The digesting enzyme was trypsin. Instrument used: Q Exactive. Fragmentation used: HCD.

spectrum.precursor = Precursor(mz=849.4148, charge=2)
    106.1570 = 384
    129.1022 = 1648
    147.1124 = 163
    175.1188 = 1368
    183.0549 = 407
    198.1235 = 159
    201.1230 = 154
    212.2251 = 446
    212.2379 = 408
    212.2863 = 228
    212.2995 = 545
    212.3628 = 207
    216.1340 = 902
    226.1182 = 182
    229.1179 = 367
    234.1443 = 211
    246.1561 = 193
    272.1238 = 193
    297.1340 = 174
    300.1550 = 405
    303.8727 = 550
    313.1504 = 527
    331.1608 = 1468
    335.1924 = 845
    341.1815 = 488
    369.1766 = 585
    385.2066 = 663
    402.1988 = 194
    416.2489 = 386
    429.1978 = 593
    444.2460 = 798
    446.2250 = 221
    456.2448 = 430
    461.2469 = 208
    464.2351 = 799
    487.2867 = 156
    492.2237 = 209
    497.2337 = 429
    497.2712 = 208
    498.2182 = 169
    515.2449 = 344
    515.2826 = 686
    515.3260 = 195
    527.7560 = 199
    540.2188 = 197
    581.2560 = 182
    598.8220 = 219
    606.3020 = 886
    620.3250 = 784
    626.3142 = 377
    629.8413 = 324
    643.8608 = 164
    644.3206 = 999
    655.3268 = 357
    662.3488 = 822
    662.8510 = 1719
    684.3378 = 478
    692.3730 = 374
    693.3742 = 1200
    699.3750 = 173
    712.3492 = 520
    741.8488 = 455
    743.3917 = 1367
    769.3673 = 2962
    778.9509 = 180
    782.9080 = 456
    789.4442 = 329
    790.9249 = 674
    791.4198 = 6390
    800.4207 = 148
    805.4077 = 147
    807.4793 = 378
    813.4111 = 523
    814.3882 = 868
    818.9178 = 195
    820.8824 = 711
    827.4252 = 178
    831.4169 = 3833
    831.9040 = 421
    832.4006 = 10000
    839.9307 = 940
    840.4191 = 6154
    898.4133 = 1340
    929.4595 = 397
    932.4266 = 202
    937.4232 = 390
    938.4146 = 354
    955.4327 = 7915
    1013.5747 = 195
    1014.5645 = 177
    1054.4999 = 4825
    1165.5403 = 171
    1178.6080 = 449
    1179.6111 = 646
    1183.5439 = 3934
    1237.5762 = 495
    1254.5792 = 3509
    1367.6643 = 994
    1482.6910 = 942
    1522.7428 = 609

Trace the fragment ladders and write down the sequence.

With a charge of 2+, the precursor at m/z 849.4148 amounts to 1696.815 Da as a neutral molecule.

y series | from C-terminus | start H2O + H+ (19.018):
y1 175.1188: +156.1010 = R
y2 246.1561: +71.0373 = A
y4 461.2469: +215.0908 = tentatively N + T, or Q + S, order unknown
y6 655.3268: +194.0799 = tentatively G + H, order unknown
y7 712.3492: +57.0224 = G
y8 769.3673: +57.0181 = G
y9 898.4133: +129.0460 = E
y10 955.4327: +57.0194 = G
y11 1054.4999: +99.0672 = V
y12 1183.5439: +129.0440 = E
y13 1254.5792: +71.0353 = A
y14 1367.6643: +113.0851 = L/I
y15 1482.6910: +115.0267 = D
From the final y ion to the whole peptide (MH+): 215.13 = tentatively K + S, order unknown

We read the b series from the N-terminus, starting from a proton (1.007):
b2 216.1340: +215.1267 = tentatively K + S, order unknown
b3 331.1608: +115.0268 = D
b4 444.2460: +113.0852 = L/I
b5 515.2826: +71.0366 = A
b6 644.3206: +129.0380 = E
b7 743.3917: +99.0711 = V
b8 800.4207: +57.0290 = G
b9 929.4595: +129.0388 = E
b? 1237.5762: +308.1167 = a gap, left open

What the steps support is (215.1267 Da)DLAEVGEGG(194.0799 Da)(215.0908 Da)AR; they leave the rest open. L stands for leucine or isoleucine, which have the same mass.

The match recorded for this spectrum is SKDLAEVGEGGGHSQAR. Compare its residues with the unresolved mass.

Gap 215.1267 -> SK (215.127)
Gap 194.0799 -> GH (194.080)
Gap 215.0908 -> SQ (215.091)
Calculated mass 1696.813 Da; observed 1696.815 Da.

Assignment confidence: 0.99
What each peak is:
m/z 175.1188: y1
m/z 198.1235: b2-H2O
m/z 201.1230: internal DL-CO
m/z 216.1340: b2
m/z 229.1179: internal DL
m/z 246.1561: y2
m/z 300.1550: internal DLA
m/z 313.1504: b3-H2O
m/z 331.1608: b3
m/z 416.2489: a4
m/z 429.1978: internal DLAE
m/z 444.2460: b4
m/z 461.2469: y4
m/z 487.2867: a5
m/z 497.2712: b5-H2O
m/z 515.2826: b5
m/z 527.7560: y11^2
m/z 626.3142: b6-H2O
m/z 644.3206: b6
m/z 655.3268: y6
m/z 684.3378: y14^2
m/z 712.3492: y7
m/z 741.8488: y15^2
m/z 743.3917: b7
m/z 769.3673: y8
m/z 800.4207: b8
m/z 898.4133: y9
m/z 929.4595: b9
m/z 937.4232: y10-H2O
m/z 938.4146: y10-NH3
m/z 955.4327: y10
m/z 1054.4999: y11
m/z 1165.5403: y12-H2O
m/z 1183.5439: y12
m/z 1237.5762: b13
m/z 1254.5792: y13
m/z 1367.6643: y14
m/z 1482.6910: y15